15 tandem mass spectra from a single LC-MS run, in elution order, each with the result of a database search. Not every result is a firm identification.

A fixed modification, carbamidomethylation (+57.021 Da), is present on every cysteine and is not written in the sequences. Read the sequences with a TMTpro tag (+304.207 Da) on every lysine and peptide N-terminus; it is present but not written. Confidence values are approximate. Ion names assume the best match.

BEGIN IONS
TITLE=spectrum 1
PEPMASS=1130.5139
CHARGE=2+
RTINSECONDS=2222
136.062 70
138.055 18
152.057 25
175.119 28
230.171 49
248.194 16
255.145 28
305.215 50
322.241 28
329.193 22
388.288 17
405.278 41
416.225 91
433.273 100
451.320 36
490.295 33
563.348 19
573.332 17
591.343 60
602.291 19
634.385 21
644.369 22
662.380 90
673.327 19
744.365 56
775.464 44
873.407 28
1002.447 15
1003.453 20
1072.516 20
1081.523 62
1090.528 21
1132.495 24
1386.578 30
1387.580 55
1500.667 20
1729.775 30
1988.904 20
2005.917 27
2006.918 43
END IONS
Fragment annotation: 175.119 is y1 +R, 329.193 is y3 +GP, 416.225 is y4 +S, 602.291 is y6 +GE, 673.327 is y7 +A, 744.365 is y8 +A, 873.407 is y9 +E, 1002.447 is y10 +E, 433.273 is b1 +Q, 490.295 is b2 +G, 591.343 is b3 +T, 662.380 is b4 +A, 775.464 is b5 +I, 255.145 is y2-NH3, 1386.578 is y14-H3PO4, 573.332 is b3-H2O, 644.369 is b4-H2O, 405.278 is a1, 563.348 is a3, 634.385 is a4, 305.215 is intact tag, 1003.453 is y10 13C, 1387.580 is y14-H3PO4 13C
Proposed sequence: QGTAIGS[+79.9663]EEEEAAGESGPR picked at isotope +1
Conf.: firm, 99%
Lower-ranked matches: nothing close

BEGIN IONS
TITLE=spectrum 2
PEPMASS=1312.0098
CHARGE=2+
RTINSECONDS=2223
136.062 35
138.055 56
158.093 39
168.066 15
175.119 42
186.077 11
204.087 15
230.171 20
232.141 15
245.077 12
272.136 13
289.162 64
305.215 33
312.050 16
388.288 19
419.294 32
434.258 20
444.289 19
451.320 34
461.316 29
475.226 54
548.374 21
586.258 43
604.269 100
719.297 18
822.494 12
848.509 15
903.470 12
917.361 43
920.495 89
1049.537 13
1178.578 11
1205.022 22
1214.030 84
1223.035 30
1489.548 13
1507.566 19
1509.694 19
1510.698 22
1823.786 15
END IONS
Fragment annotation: 175.119 is y1 +R, 232.141 is y2 +G, 289.162 is y3 +G, 475.226 is y5 +GE, 604.269 is y6 +E, 719.297 is y7 +D, 461.316 is b1 +R, 920.495 is b5, 1049.537 is b6 +E, 1178.578 is b7 +E, 158.093 is y1-NH3, 272.136 is y3-NH3, 586.258 is y6-H2O, 917.361 is y9-H3PO4, 903.470 is b5-NH3, 1509.694 is b10-H3PO4, 245.077 is DE internal, 305.215 is intact tag, 1510.698 is b10-H3PO4 13C
Proposed sequence: RIACDEEFS[+79.9663]DS[+79.9663]EDEGEGGR picked at isotope +1
Conf.: firm, 99%
Lower-ranked matches: nothing close

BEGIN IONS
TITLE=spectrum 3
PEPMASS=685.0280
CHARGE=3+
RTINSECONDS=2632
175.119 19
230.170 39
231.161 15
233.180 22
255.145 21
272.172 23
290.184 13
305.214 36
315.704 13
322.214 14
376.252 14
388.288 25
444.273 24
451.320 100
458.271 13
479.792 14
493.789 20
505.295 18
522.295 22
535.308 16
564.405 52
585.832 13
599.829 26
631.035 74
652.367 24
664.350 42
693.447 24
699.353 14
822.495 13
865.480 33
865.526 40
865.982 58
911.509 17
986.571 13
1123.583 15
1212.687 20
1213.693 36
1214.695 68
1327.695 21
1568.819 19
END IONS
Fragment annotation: no ion series assigned
Proposed sequence: not identified

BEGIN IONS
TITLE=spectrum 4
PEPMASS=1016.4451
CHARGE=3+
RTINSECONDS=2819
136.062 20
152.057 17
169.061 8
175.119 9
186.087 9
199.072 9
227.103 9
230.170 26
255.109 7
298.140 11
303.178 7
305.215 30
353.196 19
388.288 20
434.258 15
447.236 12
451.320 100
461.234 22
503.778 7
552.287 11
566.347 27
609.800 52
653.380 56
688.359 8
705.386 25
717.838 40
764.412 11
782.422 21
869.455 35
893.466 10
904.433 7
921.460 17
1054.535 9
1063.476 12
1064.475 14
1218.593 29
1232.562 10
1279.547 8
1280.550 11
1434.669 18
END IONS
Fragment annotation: 175.119 is y1 +R, 434.258 is b1 +E, 705.386 is b3 +RD, 353.196 is b3++, 688.359 is b3-NH3, 305.215 is intact tag
Proposed sequence: ERDGEQS[+79.9663]PNVSLMQRMS[+79.9663]DM[+15.9949]LSR picked at isotope +1
Conf.: speculative, 20%
Lower-ranked matches: ERDGEQS[+79.9663]PNVSLM[+15.9949]QRMSDMLS[+79.9663]R picked at isotope +1, speculative, 10%; ERDGEQS[+79.9663]PNVSLMQRM[+15.9949]S[+79.9663]DMLSR picked at isotope +1, speculative, 10%; ERDGEQS[+79.9663]PNVSLM[+15.9949]QRMS[+79.9663]DMLSR picked at isotope +1, speculative, 10%; none of these, tentative, 50%

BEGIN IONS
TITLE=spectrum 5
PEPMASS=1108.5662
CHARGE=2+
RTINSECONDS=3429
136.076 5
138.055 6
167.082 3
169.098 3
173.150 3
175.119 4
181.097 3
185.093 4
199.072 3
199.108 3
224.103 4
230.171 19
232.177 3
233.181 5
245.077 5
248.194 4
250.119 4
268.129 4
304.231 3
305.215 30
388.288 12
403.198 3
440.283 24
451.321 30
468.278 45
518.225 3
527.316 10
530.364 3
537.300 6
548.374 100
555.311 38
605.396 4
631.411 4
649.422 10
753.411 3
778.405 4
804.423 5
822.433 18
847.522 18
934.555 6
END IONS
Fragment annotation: 451.321 is y1 +K, 548.374 is y2 +P, 649.422 is y3 +T, 847.522 is y5 +PT, 934.555 is y6 +S, 468.278 is b1 +Y, 555.311 is b2 +S, 753.411 is b4 +PT, 530.364 is y2-H2O, 631.411 is y3-H2O, 537.300 is b2-H2O, 822.433 is b5-H3PO4, 440.283 is a1, 527.316 is a2, 167.082 is SP-H2O internal, 181.097 is PT-H2O internal, 185.093 is SP internal, 199.108 is PT internal, 136.076 is immonium Y, 305.215 is intact tag
Proposed sequence: YSPTS[+79.9663]PTYSPTTPK picked at isotope +1
Conf.: good, 90%
Lower-ranked matches: YSPTSPT[+79.9663]YSPTTPK picked at isotope +1, speculative, 5%

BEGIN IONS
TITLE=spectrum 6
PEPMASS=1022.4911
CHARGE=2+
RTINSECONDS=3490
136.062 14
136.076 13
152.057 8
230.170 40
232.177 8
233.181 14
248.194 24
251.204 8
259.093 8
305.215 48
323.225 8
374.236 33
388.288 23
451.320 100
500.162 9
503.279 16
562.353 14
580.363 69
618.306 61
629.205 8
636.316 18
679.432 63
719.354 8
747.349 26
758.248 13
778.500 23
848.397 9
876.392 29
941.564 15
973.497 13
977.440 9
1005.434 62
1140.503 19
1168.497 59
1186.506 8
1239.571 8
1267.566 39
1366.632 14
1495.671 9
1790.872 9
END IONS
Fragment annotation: 451.320 is y1 +K, 580.363 is y2 +E, 679.432 is y3 +V, 778.500 is y4 +V, 941.564 is y5 +Y, 562.353 is y2-H2O, 503.279 is b2-H3PO4, 618.306 is b3-H3PO4, 747.349 is b4-H3PO4, 876.392 is b5-H3PO4, 1005.434 is b6-H3PO4, 1168.497 is b7-H3PO4, 1267.566 is b8-H3PO4, 1366.632 is b9-H3PO4, 1495.671 is b10-H3PO4, 973.497 is parent-H3PO4++, 259.093 is EE internal, 136.076 is immonium Y, 305.215 is intact tag
Proposed sequence: S[+79.9663]EDEEEYVVEK
Conf.: firm, 99%
Lower-ranked matches: nothing close

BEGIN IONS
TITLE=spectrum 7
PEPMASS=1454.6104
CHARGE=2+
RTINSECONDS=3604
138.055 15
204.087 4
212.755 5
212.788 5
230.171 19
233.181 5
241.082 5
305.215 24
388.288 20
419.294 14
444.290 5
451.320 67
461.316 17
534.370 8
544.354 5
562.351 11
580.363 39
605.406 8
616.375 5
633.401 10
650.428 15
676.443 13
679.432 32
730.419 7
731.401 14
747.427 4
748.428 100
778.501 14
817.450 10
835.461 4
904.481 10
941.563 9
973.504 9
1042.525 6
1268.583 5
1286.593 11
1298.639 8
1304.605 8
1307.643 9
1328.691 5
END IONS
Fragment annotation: 451.320 is y1 +K, 580.363 is y2 +E, 679.432 is y3 +V, 778.501 is y4 +V, 941.563 is y5 +Y, 1328.691 is y8 +EEE, 461.316 is b1 +R, 633.401 is b3 +TA, 748.428 is b4 +D, 835.461 is b5 +S, 562.351 is y2-H2O, 544.354 is b2-H2O, 616.375 is b3-NH3, 730.419 is b4-H2O, 731.401 is b4-NH3, 817.450 is b5-H2O, 904.481 is b6-H3PO4, 534.370 is a2, 605.406 is a3, 305.215 is intact tag
Proposed sequence: RTADSS[+79.9663]S[+79.9663]S[+79.9663]EDEEEYVVEK
Conf.: good, 90%
Lower-ranked matches: RTADS[+79.9663]SS[+79.9663]S[+79.9663]EDEEEYVVEK, speculative, 5%

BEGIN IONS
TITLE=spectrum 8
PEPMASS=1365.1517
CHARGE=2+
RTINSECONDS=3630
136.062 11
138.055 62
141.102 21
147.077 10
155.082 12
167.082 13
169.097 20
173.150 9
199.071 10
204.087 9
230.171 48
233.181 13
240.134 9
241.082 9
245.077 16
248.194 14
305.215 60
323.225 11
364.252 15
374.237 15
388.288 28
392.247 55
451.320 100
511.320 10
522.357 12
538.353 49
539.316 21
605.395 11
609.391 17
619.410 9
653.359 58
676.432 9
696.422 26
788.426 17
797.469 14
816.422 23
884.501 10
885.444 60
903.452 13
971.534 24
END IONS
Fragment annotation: 451.320 is y1 +K, 538.353 is y2 +S, 609.391 is y3 +A, 696.422 is y4 +S, 797.469 is y5 +T, 884.501 is y6 +S, 971.534 is y7 +S, 392.247 is b1 +S, 539.316 is b2 +F, 653.359 is b3 +N, 816.422 is b4 +Y, 903.452 is b5 +S, 885.444 is b5-H2O, 364.252 is a1, 511.320 is a2, 788.426 is a4, 305.215 is intact tag
Proposed sequence: SFNYSPS[+79.9663]SSTSEVSSTSASK picked at isotope +1
Conf.: speculative, 25%
Lower-ranked matches: SFNYSPSSSTS[+79.9663]EVSSTSASK picked at isotope +1, speculative, 20%; SFNYSPSS[+79.9663]STSEVSSTSASK picked at isotope +1, speculative, 20%; SFNYSPSSS[+79.9663]TSEVSSTSASK picked at isotope +1, speculative, 15%; none of these, speculative, 20%

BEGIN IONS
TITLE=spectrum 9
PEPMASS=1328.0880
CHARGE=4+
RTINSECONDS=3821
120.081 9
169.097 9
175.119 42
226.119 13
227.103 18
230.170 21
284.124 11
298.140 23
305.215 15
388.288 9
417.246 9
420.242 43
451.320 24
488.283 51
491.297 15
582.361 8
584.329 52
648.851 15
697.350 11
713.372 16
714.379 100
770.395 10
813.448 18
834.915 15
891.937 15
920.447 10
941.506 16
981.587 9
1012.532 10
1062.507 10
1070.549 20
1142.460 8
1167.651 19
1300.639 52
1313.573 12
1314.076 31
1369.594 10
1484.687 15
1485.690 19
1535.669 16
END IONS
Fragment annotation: 451.320 is y1 +K, 420.242 is b1 +D, 1167.651 is b5, 584.329 is b5++, 648.851 is b6++ +E, 305.215 is intact tag
Proposed sequence: DKDEAEPDSEEDQPSHEASVVSETMPGSEEDHEEDSNT[+79.9663]K picked at isotope +1
Conf.: speculative, 15%
Lower-ranked matches: DKDEAEPDSEEDQPSHEASVVSETMPGSEEDHEEDS[+79.9663]NTK picked at isotope +1, speculative, 10%; DKDEAEPDS[+79.9663]EEDQPSHEASVVSETMPGSEEDHEEDSNTK picked at isotope +1, speculative, 10%; DKDEAEPDSEEDQPS[+79.9663]HEASVVSETMPGSEEDHEEDSNTK picked at isotope +1, speculative, 10%; none of these, tentative, 55%

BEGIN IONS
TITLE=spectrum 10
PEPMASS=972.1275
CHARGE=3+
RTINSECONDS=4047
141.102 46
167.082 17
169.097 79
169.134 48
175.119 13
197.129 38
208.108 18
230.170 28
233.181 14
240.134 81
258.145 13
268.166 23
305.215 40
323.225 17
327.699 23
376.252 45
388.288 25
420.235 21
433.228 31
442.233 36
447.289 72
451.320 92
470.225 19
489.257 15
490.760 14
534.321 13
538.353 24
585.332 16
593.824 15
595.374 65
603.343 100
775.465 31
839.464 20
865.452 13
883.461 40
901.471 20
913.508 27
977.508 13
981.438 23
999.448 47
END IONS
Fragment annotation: 451.320 is y1 +K, 538.353 is y2 +S, 595.374 is y3 +G, 839.464 is y5 +PM[+15.9949], 420.235 is y5++, 376.252 is b1 +A, 447.289 is b2 +A, 534.321 is b3 +S, 999.448 is b7, 775.465 is y5-CH4SO, 603.343 is b4-H3PO4, 901.471 is b7-H3PO4, 981.438 is b7-H2O, 141.102 is PA-CO internal, 169.097 is PA internal, 169.134 is PV-CO internal, 197.129 is PV internal, 240.134 is PAA internal, 258.145 is VAS internal, 268.166 is PVA internal, 470.225 is PVASD internal, 305.215 is intact tag
Proposed sequence: AASS[+79.9663]PSNPAALPVASDSS[+79.9663]PM[+15.9949]GSK picked at isotope +1
Conf.: tentative, 40%
Lower-ranked matches: AASS[+79.9663]PSNPAALPVAS[+79.9663]DSSPM[+15.9949]GSK picked at isotope +1, speculative, 25%; AASS[+79.9663]PSNPAALPVASDS[+79.9663]SPM[+15.9949]GSK picked at isotope +1, speculative, 20%; none of these, speculative, 15%

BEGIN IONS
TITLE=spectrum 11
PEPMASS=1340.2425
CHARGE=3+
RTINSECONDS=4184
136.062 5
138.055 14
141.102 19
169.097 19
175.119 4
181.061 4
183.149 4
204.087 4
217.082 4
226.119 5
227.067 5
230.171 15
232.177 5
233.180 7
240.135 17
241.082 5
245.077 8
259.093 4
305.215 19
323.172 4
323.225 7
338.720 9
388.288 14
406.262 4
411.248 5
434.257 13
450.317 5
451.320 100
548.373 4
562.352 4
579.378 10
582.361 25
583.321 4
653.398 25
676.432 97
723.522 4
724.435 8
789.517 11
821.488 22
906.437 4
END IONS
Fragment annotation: 451.320 is y1 +K, 579.378 is y2 +Q, 676.432 is y3 +P, 338.720 is y3++, 789.517 is y4 +I, 434.257 is b1 +E, 906.437 is b5, 562.352 is y2-NH3, 406.262 is a1, 217.082 is SE internal, 226.119 is PQ internal, 227.067 is ED-H2O internal, 241.082 is EE-H2O internal, 245.077 is ED internal, 259.093 is EE internal, 305.215 is intact tag
Proposed sequence: EVEEDS[+79.9663]EDEEM[+15.9949]SEDEDDSSGEEEVVIPQK picked at isotope +1
Conf.: speculative, 25%
Lower-ranked matches: EVEEDSEDEEM[+15.9949]SEDEDDS[+79.9663]SGEEEVVIPQK picked at isotope +1, speculative, 10%; EVEEDSEDEEM[+15.9949]SEDEDDSS[+79.9663]GEEEVVIPQK picked at isotope +1, speculative, 10%; EVEEDSEDEEM[+15.9949]S[+79.9663]EDEDDSSGEEEVVIPQK picked at isotope +1, speculative, 10%; none of these, tentative, 45%

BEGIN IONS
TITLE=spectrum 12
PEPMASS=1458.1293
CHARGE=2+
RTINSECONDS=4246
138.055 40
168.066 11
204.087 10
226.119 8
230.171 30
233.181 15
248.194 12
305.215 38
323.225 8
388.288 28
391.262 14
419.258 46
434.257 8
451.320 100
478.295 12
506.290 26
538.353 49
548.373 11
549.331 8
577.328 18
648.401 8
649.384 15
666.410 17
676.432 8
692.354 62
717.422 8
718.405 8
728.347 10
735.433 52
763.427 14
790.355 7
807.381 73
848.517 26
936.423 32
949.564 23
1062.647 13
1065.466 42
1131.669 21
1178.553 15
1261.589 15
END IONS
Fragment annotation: 451.320 is y1 +K, 538.353 is y2 +S, 666.410 is y3 +Q, 419.258 is b1 +N, 506.290 is b2 +S, 577.328 is b3 +A, 692.354 is b4 +D, 807.381 is b5 +D, 936.423 is b6 +E, 1065.466 is b7 +E, 1178.553 is b8 +L, 648.401 is y3-H2O, 649.384 is y3-NH3, 735.433 is y4-H3PO4, 848.517 is y5-H3PO4, 949.564 is y6-H3PO4, 1062.647 is y7-H3PO4, 790.355 is b5-NH3, 1261.589 is b9-H3PO4, 391.262 is a1, 478.295 is a2, 549.331 is a3, 305.215 is intact tag
Proposed sequence: NSADDEELT[+79.9663]NDS[+79.9663]LTLS[+79.9663]QSK
Conf.: firm, 98%
Lower-ranked matches: nothing close

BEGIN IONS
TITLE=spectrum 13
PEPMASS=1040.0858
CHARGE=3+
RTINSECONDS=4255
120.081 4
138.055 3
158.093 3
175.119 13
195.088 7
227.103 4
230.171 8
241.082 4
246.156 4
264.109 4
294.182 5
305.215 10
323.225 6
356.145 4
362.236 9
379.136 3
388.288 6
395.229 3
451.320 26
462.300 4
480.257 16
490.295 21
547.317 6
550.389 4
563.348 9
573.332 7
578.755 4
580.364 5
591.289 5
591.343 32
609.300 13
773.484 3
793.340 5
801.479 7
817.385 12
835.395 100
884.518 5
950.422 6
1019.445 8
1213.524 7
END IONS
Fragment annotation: 175.119 is y1 +R, 246.156 is y2 +A, 480.257 is y4 +SF, 609.300 is y5 +E, 835.395 is y7 +PE, 950.422 is y8 +D, 362.236 is b1 +G, 490.295 is b2 +Q, 591.343 is b3 +T, 801.479 is b5 +PL, 158.093 is y1-NH3, 591.289 is y5-H2O, 817.385 is y7-H2O, 1019.445 is y9-H3PO4, 578.755 is y10-H3PO4++, 1213.524 is y11-H3PO4, 573.332 is b3-H2O, 884.518 is b6-H3PO4, 462.300 is a2, 563.348 is a3, 773.484 is a5, 195.088 is GH internal, 227.103 is PE internal, 356.145 is PEE internal, 120.081 is immonium F, 305.215 is intact tag
Proposed sequence: GQTPLT[+79.9663]EGS[+79.9663]EDLDGHS[+79.9663]DPEESFAR
Conf.: good, 95%
Lower-ranked matches: nothing close

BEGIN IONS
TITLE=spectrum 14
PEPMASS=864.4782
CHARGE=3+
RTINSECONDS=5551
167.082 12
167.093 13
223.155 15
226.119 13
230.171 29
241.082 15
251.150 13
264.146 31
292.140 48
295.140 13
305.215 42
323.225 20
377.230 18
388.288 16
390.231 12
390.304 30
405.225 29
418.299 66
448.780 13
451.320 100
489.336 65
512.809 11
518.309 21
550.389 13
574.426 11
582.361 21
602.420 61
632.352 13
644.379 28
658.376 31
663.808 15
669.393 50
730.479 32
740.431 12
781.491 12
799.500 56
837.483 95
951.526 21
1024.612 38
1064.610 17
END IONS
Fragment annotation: 451.320 is y1 +K, 582.361 is y2 +M, 669.393 is y3 +S, 740.431 is y4 +A, 837.483 is y5 +P, 951.526 is y6 +N, 1064.610 is y7 +I, 418.299 is b1 +I, 489.336 is b2 +A, 602.420 is b3 +L, 730.479 is b4 +Q, 799.500 is b5-H3PO4, 1024.612 is b7-H3PO4, 658.376 is b10-H3PO4++, 390.304 is a1, 574.426 is a3, 223.155 is HI-CO internal, 226.119 is PQ internal, 251.150 is HI internal, 292.140 is PGH internal, 405.225 is PGHI internal, 518.309 is PGHII internal, 632.352 is PGHIIN internal, 305.215 is intact tag
Proposed sequence: IALQS[+79.9663]PQPGHIINPASMK picked at isotope +1
Conf.: firm, 99%
Lower-ranked matches: nothing close

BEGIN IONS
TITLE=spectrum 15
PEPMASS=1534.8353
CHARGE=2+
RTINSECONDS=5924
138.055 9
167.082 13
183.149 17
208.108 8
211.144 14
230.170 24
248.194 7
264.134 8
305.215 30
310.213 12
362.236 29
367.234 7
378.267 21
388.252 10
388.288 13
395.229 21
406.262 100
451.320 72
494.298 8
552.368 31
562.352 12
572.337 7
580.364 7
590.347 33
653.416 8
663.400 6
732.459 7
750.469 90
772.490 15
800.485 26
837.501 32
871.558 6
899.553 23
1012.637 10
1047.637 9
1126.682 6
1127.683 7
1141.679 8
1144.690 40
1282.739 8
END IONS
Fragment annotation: 451.320 is y1 +K, 552.368 is y2 +T, 653.416 is y3 +T, 750.469 is y4 +P, 837.501 is y5 +S, 1047.637 is y7 +PL, 1144.690 is y8 +P, 406.262 is b1 +T, 590.347 is b3 +PS, 800.485 is b5 +PL, 732.459 is y4-H2O, 1126.682 is y8-H2O, 572.337 is b3-H2O, 378.267 is a1, 562.352 is a3, 772.490 is a5, 183.149 is PL-CO internal, 211.144 is PL internal, 395.229 is PSPL internal, 305.215 is intact tag, 1127.683 is y8-H2O 13C
Proposed sequence: TPSPLALEDTVELSS[+79.9663]PPLSPTTK
Conf.: fair, 80%
Lower-ranked matches: TPSPLALEDTVELS[+79.9663]SPPLSPTTK, speculative, 5%; TPSPLALEDT[+79.9663]VELSSPPLSPTTK, speculative, 5%

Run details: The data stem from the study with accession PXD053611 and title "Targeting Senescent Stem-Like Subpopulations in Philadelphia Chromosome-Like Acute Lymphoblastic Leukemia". Biological source: Mus musculus. Experimental condition: run type: fraction series; material: leukemia cells from xenograft; health: CRLF2-rearranged Ph-like B-cell acute lymphoblastic leukemia; treatment: ruxolitinib in vivo; extract: TiO2 phosphopeptide enrichment; mixed channels: ruxolitinib 0, 3, 7, 28, 56 days in two xenograft models; fraction: 5. Proteins were digested with trypsin. Spectra were recorded on Q Exactive HF using HCD fragmentation.